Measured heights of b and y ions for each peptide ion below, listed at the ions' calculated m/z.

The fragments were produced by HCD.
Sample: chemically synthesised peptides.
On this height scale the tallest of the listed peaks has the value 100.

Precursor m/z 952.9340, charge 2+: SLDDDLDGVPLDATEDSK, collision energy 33
    147.113 (rel. 3) "y1"
    201.123 (rel. 15) "b2"
    234.145 (rel. 9) "y2"
    316.150 (rel. 10) "b3"
    349.172 (rel. 6) "y3"
    431.177 (rel. 6) "b4"
    478.214 (rel. 8) "y4"
    546.204 (rel. 10) "b5"
    579.262 (rel. 10) "y5"
    650.299 (rel. 17) "y6"
    659.288 (rel. 2) "b6"
    765.326 (rel. 13) "y7"
    774.315 (rel. 2) "b7"
    831.337 (rel. 2) "b8"
    878.410 (rel. 3) "y8"
    930.405 (rel. 1) "b9"
    975.463 (rel. 100) "y9"
    1074.531 (rel. 4) "y10"
    1131.553 (rel. 13) "y11"
    1246.580 (rel. 12) "y12"
    1359.664 (rel. 2) "y13"
    1704.745 (rel. 1) "y16"

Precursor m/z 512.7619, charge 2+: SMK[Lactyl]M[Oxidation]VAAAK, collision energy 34
    147.113 (rel. 91) "y1"
    218.150 (rel. 42) "y2"
    219.080 (rel. 23) "b2"
    289.187 (rel. 29) "y3"
    360.224 (rel. 44) "y4"
    403.726 (rel. 44) "y7++"
    419.196 (rel. 43) "b3"
    459.293 (rel. 53) "y5"
    469.246 (rel. 28) "y8++"
    606.328 (rel. 67) "y6"
    665.300 (rel. 21) "b5"
    736.337 (rel. 38) "b6"
    806.444 (rel. 100) "y7"

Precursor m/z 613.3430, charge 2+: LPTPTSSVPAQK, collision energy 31
    147.113 (rel. 33) "y1"
    211.144 (rel. 48) "b2"
    275.171 (rel. 14) "y2"
    312.192 (rel. 31) "b3"
    346.208 (rel. 3) "y3"
    409.245 (rel. 5) "b4"
    443.261 (rel. 86) "y4"
    457.751 (rel. 91) "y9++"
    508.275 (rel. 21) "y10++"
    542.330 (rel. 5) "y5"
    556.801 (rel. 15) "y11++"
    597.324 (rel. 2) "b6"
    629.362 (rel. 9) "y6"
    684.356 (rel. 1) "b7"
    716.394 (rel. 18) "y7"
    783.425 (rel. 11) "b8"
    817.441 (rel. 16) "y8"
    914.494 (rel. 100) "y9"
    951.515 (rel. 3) "b10"
    1015.542 (rel. 33) "y10"
    1079.573 (rel. 1) "b11"
    1112.595 (rel. 3) "y11"

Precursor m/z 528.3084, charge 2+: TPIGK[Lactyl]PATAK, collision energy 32
    147.113 (rel. 43) "y1"
    199.108 (rel. 48) "b2"
    218.150 (rel. 9) "y2"
    285.168 (rel. 2) "b5++"
    312.192 (rel. 14) "b3"
    319.198 (rel. 5) "y3"
    369.213 (rel. 7) "b4"
    390.235 (rel. 3) "y4"
    429.258 (rel. 24) "y8++"
    477.785 (rel. 100) "y9++"
    487.287 (rel. 67) "y5"
    569.329 (rel. 2) "b5"
    666.382 (rel. 1) "b6"
    687.404 (rel. 13) "y6"
    737.419 (rel. 1) "b7"
    744.425 (rel. 95) "y7"
    838.467 (rel. 1) "b8"
    857.509 (rel. 53) "y8"
    954.562 (rel. 7) "y9"

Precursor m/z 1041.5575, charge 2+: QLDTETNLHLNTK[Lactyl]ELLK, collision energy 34
    147.113 (rel. 85) "y1"
    242.150 (rel. 42) "b2"
    260.197 (rel. 43) "y2"
    373.281 (rel. 40) "y3"
    458.225 (rel. 20) "b4"
    502.324 (rel. 34) "y4"
    702.440 (rel. 19) "y5"
    803.487 (rel. 24) "y6"
    917.530 (rel. 53) "y7"
    1030.614 (rel. 78) "y8"
    1167.673 (rel. 100) "y9"
    1280.757 (rel. 20) "y10"
    1380.675 (rel. 17) "b12"
    1394.800 (rel. 22) "y11"
    1495.848 (rel. 31) "y12"